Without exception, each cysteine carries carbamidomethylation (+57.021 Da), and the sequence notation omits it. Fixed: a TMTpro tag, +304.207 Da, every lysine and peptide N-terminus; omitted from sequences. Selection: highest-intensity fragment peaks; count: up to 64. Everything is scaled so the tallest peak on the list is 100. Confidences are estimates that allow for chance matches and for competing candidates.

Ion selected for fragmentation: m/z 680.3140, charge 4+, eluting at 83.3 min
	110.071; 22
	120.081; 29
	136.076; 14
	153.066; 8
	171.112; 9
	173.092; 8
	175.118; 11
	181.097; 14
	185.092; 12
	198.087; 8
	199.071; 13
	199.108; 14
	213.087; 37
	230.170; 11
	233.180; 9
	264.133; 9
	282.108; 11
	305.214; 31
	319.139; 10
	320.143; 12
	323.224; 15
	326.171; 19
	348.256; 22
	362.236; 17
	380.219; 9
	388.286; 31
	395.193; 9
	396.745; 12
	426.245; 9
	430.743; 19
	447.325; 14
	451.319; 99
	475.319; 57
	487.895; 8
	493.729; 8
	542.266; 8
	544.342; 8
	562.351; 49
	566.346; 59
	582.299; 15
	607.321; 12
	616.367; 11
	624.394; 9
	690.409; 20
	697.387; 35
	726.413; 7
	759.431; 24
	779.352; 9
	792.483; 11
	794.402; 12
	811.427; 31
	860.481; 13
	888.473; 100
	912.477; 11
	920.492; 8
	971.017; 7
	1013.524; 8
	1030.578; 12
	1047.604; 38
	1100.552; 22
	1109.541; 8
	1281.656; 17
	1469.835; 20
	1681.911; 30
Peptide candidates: {"GISQS[+79.9663]EPDLSCM[+15.9949]TTNMDK": "near certain"}
Mods: phosphorylation on S5 and oxidation on M12
Monoisotopic mass: 2717.2245 Da
Mass error: +0.9 ppm
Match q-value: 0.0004
Protein: Voltage-dependent R-type calcium channel subunit alpha-1E (Cacna1e, Q07652)
Residues: 997-1014
Protein's organism: Rattus norvegicus
Measured neutral mass: 2717.227 Da
Stretches of unproven order: S5-M12
Labelled peaks:
185.092 → PD-CO internal
213.087 → PD internal
305.214 → tag ion
326.171 → PDL internal
362.236 → b1+
447.325 → a2+
451.319 → y1+
475.319 → b2+
544.342 → b3-H2O+
562.351 → b3+
566.346 → y2+
690.409 → b4+
697.387 → y3+
759.431 → b5-H3PO4+
794.402 → y4-NH3+
811.427 → y4+
888.473 → b6-H3PO4+
912.477 → y5+
1013.524 → y6+
1100.552 → b8-H3PO4+

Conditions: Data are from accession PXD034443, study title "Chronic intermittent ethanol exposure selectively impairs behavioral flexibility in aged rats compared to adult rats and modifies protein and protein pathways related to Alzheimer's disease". The sample under study is from Rattus norvegicus. Recorded for this sample: material: hippocampus; time: aged (70 weeks old at start); extract: phosphopeptide enrichment; tmt mix: ethanol gavage and water gavage rats; fraction: 4. Proteins were proteolysed with trypsin. Measurements were performed with Q Exactive HF as the instrument.